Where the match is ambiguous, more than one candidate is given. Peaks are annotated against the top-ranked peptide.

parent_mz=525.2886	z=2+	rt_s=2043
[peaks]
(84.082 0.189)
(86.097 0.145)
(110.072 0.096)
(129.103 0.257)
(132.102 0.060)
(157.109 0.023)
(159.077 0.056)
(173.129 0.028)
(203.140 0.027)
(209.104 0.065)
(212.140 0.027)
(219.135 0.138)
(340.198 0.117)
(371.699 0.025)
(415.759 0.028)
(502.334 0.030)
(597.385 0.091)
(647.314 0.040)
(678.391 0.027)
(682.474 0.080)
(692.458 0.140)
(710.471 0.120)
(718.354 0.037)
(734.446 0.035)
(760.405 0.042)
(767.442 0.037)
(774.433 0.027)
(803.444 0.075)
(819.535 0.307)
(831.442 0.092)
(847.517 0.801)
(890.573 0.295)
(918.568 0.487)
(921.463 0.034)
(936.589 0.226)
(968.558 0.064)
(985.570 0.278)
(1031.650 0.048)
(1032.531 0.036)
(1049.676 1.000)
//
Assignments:
132.102	y1
219.135	y2
774.433	y7
647.314	b5
760.405	b6
831.442	b7
212.140	b2-CH4SO
371.699	b6-H2O++
767.442	b7-CH4SO
803.444	a7
84.082	imm. K-NH3
86.097	imm. L/I
Assignment: KM(ox)NEKIASL
Confidence: 0.90
Modifications: oxidation on M2
Chemical formula: C44H80N12O15S
Calculated mass: 1048.5587 Da
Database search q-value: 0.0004
Protein match: U3 small nucleolar ribonucleoprotein protein MPP10 (MPHOSPH10, O00566)
Likely co-fragmented peptide: RQLAKIHAI, charge 2, m/z 525.33; its peaks: y2 203.140, y3 340.198, b5 597.385, b6 710.471, b8 918.568

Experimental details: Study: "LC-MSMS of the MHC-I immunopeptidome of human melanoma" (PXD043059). The sample was taken from Homo sapiens. Sample details: extract: MHC class I immunoprecipitated peptides. Digestion: none; peptides measured without protease treatment. Spectra from orbitrap.